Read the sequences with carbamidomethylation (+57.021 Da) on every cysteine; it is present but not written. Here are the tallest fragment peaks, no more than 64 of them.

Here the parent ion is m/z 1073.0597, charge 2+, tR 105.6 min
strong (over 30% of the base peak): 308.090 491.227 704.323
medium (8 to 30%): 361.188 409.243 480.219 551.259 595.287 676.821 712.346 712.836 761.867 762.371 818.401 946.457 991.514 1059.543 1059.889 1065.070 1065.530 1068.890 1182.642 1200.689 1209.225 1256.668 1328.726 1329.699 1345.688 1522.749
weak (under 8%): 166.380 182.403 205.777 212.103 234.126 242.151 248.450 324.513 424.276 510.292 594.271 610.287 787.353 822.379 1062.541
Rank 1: KGSSASADIETAAYAVLTYVK, probability 0.90
Formula: C95H153N23O33 | Share of listed intensity explained: 27% | Backbone bonds with an ion: 9 of 20 | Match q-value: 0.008 | Neutral mass: 2144.105 Da | Residues whose order the peaks leave open: K1-D8, T11-A13, Y19-K21
Labelled peaks: 409.24 = y(3) | 510.29 = y(4) | 1328.73 = y(12) | 704.32 = b(8) | 946.46 = b(10) | 595.29 = b(13)²⁺ | 676.82 = b(14)²⁺ | 712.35 = b(15)²⁺ | 1522.75 = b(16) | 761.87 = b(16)²⁺ | 818.40 = b(17)²⁺ | 1182.64 = y(11)-NH3 | 551.26 = b(12)-NH3²⁺

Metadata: Experimental condition: organism: Ixodes scapularis; material: saliva. The protease here was trypsin. Instrument = Q Exactive.